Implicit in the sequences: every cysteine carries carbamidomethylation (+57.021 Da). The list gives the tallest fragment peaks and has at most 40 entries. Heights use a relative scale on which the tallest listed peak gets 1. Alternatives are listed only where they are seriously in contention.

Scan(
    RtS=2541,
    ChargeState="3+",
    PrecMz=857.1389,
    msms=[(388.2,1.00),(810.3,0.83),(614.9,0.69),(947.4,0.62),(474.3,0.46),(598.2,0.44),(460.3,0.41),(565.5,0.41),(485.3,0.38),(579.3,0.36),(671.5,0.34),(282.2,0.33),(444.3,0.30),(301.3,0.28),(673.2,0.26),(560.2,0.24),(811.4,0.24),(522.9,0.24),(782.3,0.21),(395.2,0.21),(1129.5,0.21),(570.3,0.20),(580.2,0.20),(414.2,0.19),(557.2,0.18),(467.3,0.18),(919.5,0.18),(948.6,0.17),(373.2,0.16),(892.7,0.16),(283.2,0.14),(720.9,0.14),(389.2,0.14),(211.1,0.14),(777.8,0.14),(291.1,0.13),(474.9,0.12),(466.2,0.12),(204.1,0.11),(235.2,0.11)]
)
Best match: RFQLAGHHPIALVGGATGLIGDPSGK (99%)
PTMs: none; Formula: C115H185N35O32; Calculated monoisotopic mass: 2568.3925 Da; Error: +0.9 ppm; Intensity explained: 68%; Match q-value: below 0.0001; Observed mass: 2568.395 Da; Order taken from the database: R1-H7, A11-V13, A16-G18, G21-D22, G25-K26
Identified fragments: y2 = 204.1; y3 = 291.1; y4 = 388.2; y6 = 560.2; y7 = 673.2; y13 = 1129.5; y13++ = 565.5; b7 = 810.3; b8 = 947.4; b8++ = 474.3; b9++ = 522.9; b10++ = 579.3; b13++ = 720.9; b15++ = 777.8; b18++ = 892.7; b3-H2O = 414.2; b5-H2O = 598.2; a7 = 782.3; y14++ or b11++ = 614.9; y15++ or b12++ = 671.5; y4 iso1 = 389.2; b7 iso1 = 811.4; b8 iso1 = 948.6

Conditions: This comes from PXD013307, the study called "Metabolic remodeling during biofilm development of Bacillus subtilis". The specimen is from Bacillus subtilis subsp. subtilis NCIB 3610 = ATCC 6051 = DSM 10. Sample details: strain: NCIB 3610; material: pellicle biofilm cells; time: 32 h. Enzymatic digestion was performed using trypsin. Which fragmentation method? HCD. The fragment scans are low resolution (about ±0.5 m/z).